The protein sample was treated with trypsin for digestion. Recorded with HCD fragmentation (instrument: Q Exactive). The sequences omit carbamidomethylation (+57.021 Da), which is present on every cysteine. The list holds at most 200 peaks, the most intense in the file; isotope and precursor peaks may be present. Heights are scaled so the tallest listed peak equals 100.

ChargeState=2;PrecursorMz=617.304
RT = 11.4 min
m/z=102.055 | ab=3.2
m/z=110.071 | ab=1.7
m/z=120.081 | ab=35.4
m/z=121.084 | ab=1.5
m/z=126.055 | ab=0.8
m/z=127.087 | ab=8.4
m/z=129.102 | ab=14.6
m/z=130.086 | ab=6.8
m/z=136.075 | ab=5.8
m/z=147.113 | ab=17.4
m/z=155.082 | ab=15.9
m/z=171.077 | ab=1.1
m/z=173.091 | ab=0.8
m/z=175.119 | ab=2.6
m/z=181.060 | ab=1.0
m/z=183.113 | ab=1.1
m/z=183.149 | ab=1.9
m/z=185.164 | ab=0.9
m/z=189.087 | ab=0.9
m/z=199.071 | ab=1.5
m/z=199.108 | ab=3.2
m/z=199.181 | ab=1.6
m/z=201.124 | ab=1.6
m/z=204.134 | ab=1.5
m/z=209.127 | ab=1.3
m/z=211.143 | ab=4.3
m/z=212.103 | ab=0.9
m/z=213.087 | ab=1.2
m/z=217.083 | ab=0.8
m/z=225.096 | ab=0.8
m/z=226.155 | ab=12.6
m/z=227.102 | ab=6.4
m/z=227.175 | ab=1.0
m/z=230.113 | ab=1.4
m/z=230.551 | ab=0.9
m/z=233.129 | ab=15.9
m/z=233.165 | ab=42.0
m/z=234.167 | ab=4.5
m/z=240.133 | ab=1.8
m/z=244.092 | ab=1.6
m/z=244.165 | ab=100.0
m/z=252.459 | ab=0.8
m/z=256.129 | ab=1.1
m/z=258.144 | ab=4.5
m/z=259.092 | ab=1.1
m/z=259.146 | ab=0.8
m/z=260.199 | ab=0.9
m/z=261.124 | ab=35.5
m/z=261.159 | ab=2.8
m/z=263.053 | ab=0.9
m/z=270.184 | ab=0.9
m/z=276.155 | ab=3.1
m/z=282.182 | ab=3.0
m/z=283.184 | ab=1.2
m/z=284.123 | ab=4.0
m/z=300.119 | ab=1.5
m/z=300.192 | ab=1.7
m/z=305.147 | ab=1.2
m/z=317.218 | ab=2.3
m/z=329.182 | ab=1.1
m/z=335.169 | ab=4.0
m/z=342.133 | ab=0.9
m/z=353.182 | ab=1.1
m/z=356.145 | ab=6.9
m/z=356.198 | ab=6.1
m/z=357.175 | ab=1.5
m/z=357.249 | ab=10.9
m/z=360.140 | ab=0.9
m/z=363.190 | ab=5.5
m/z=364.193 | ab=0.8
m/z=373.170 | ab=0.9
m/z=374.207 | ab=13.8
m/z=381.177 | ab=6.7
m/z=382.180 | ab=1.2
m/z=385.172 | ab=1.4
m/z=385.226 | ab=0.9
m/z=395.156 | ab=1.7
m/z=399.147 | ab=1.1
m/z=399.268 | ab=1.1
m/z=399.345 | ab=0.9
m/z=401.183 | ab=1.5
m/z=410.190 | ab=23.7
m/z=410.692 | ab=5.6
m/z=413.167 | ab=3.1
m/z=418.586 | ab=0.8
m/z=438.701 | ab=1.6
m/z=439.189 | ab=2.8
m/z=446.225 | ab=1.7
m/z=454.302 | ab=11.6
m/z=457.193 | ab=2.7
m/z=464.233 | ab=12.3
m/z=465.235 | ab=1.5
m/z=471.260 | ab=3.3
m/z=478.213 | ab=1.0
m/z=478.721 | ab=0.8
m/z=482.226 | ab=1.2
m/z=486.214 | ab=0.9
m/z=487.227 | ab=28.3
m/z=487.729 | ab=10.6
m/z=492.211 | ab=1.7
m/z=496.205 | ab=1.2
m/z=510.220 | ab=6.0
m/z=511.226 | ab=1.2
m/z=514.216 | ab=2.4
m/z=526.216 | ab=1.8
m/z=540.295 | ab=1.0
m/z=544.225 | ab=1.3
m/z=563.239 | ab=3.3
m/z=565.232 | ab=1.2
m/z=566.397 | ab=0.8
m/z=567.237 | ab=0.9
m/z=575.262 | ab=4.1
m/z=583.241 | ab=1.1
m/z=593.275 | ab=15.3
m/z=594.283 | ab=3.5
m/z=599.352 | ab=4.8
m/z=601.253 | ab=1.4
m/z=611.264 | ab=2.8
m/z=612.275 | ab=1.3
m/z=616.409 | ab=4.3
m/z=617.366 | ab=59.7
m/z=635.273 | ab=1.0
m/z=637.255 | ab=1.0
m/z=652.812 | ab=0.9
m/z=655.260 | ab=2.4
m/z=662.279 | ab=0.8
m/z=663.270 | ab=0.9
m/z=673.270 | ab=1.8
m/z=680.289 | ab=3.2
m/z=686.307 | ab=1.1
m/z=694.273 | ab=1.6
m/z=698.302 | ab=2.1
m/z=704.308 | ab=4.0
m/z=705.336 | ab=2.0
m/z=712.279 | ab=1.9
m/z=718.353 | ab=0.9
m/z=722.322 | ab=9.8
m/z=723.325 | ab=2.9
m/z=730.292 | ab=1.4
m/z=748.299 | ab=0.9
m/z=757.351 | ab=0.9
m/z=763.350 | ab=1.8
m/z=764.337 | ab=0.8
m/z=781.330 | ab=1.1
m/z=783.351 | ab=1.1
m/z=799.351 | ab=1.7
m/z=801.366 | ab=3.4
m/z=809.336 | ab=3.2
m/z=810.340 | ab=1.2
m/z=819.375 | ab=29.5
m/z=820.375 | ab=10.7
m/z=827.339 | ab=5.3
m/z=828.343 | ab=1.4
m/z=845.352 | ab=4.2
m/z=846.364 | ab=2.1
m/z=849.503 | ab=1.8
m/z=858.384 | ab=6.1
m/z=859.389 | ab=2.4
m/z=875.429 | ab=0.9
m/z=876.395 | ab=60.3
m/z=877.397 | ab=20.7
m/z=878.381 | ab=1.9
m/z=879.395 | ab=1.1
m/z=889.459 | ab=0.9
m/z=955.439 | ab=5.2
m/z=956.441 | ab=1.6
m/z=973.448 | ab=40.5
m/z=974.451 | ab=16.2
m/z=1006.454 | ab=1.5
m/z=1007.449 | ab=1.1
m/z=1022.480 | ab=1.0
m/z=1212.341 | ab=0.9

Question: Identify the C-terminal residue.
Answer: Lysine (K).

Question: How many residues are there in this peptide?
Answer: It contains 11 residues.

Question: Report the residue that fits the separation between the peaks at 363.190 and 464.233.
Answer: The residue matching the gap of 101.043 is threonine (T), residue mass 101.048.

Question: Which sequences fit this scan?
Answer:
1. FIPGPEETSEK	very strong

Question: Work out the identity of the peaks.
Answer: 876.395 y8; 233.165 a2; 973.448 y9; 120.081 F immonium; 819.375 y7; 487.227 y9(2+); 410.190 y7(2+); 877.397 y8 isotope; 147.113 y1; 974.451 y9 isotope; 155.082 internal PG; 593.275 y5; 129.102 y1-H2O; 464.233 y4; 820.375 y7 isotope; 487.729 y9(2+) isotope; 722.322 y6; 127.087 internal PG-CO; 356.145 internal PEE; 130.086 y1-NH3; 381.177 internal PGPE; 227.102 internal PE; 858.384 y8-H2O; 510.220 internal PGPEE; 410.692 y7(2+) isotope; 363.190 y3; 955.439 y9-H2O; 258.144 y2-H2O; 234.167 a2 isotope; 211.143 internal IP; 575.262 y5-H2O; 704.308 y6-H2O; 284.123 internal GPE; 594.283 y5 isotope; 801.366 y7-H2O; 102.055 E immonium; 199.108 internal PE-CO; 413.167 internal GPEE; 276.155 y2; 723.325 y6 isotope; 261.159 b2; 611.264 internal PGPEET; 457.193 internal PEET; 859.389 y8-H2O isotope; 183.149 internal IP-CO; 673.270 internal PEETSE; 446.225 y4-H2O; 438.701 y8(2+); 956.441 y9-H2O isotope; 199.071 internal SE-H2O; 121.084 F immonium isotope; 401.183 y7-H2O(2+); 465.235 y4 isotope; 544.225 internal PEETS; 511.226 internal PGPEE isotope; 382.180 internal PGPE isotope; 171.077 internal TS-H2O; 259.092 internal EE; 189.087 internal TS; 360.140 internal EET; 364.193 y3 isotope; 259.146 y2-H2O isotope; 217.083 internal SE

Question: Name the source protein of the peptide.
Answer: Phosphatidylinositol 3,4,5-trisphosphate 3-phosphatase and dual-specificity protein phosphatase PTEN (PTEN, P60484), residues 279 to 289.

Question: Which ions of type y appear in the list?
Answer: y1, y2, y3, y4, y5, y6, y7, y8 and y9.